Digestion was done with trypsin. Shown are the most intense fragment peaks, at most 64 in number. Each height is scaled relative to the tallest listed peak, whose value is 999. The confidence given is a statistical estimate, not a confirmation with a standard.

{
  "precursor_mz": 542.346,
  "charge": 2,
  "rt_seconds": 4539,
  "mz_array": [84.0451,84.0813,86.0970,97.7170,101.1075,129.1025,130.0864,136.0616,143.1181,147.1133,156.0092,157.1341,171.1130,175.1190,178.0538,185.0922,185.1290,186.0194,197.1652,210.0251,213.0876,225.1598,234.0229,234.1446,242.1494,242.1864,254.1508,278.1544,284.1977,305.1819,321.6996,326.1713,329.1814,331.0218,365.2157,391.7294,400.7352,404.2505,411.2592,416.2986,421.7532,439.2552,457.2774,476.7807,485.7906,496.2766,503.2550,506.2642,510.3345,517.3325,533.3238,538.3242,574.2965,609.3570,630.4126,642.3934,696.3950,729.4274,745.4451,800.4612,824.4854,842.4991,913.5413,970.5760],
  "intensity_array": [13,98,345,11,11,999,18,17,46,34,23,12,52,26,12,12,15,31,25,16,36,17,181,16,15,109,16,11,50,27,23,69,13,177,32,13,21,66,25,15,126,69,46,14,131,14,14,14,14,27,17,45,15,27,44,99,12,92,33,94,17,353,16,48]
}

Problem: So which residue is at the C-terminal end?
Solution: Lysine (K).

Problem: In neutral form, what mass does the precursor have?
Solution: (m/z − 1.00728) × 2 = 1082.677 Da.

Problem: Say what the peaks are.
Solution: 84.0813: immonium K-NH3, 86.0970: immonium L/I, 101.1075: immonium K, 129.1025: y1-H2O, 130.0864: y1-NH3, 147.1133: y1, 225.1598: b2-NH3, 234.1446: y2, 242.1864: b2, 305.1819: y3, 326.1713: int(PDL), 404.2505: y4, 421.7532: y8^2, 439.2552: int(PDLI), 517.3325: y5, 538.3242: int(PDLIV), 609.3570: int(PDLIVA), 630.4126: y6, 745.4451: y7, 824.4854: y8-H2O, 842.4991: y8

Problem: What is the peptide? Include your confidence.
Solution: LKPDLIVASK
How sure: probable, 90%
Probably mixed in: IGLASPEKIR/2 at m/z 542.33, with 171.1130: b2, 175.1190: y1, 284.1977: b3, 416.2986: y3, 642.3934: y5, 729.4274: y6, 800.4612: y7, 913.5413: y8